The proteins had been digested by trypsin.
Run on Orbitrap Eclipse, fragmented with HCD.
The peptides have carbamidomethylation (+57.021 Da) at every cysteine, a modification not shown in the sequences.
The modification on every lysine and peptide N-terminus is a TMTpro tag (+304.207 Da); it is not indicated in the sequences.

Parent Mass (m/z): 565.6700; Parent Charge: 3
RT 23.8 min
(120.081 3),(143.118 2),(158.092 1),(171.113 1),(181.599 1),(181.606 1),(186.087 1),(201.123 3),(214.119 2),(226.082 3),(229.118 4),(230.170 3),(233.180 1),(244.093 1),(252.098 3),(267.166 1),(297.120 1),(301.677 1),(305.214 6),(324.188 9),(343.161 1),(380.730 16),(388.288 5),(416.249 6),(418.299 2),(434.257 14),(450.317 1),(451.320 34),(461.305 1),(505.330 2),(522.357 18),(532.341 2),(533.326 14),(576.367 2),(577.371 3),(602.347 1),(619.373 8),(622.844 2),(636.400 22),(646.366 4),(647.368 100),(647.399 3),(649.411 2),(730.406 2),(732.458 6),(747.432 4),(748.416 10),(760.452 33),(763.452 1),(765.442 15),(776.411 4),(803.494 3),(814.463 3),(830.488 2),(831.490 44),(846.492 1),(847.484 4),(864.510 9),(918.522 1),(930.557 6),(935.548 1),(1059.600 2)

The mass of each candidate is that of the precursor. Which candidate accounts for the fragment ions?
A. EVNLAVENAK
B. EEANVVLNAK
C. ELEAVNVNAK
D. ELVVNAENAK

Select A (EVNLAVENAK). b and y ions matched: 13 for A, 5 for B, 7 for C and 7 for D.

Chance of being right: 99%
Explained peaks: int AV-CO (143.12) | int NA-CO (158.09) | int AV (171.11) | int NA (186.09) | int VE-CO (201.12) | int VN (214.12) | int EN-H2O (226.08) | int VE (229.12) | int EN (244.09) | cleaved tag (305.21) | int VEN (343.16) | b(1) (434.26) | y(1) (451.32) | a(2) (505.33) | y(2) (522.36) | b(2) (533.33) | a(3) (619.37) | y(3) (636.40) | b(3) (647.37) | a(4) (732.46) | y(4)-H2O (747.43) | y(4)-NH3 (748.42) | b(4) (760.45) | y(4) (765.44) | a(5) (803.49) | b(5)-NH3 (814.46) | b(5) (831.49) | y(5)-NH3 (847.48) | y(5) (864.51) | y(6)-NH3 (918.52) | b(6) (930.56) | y(6) (935.55) | b(7) (1059.60)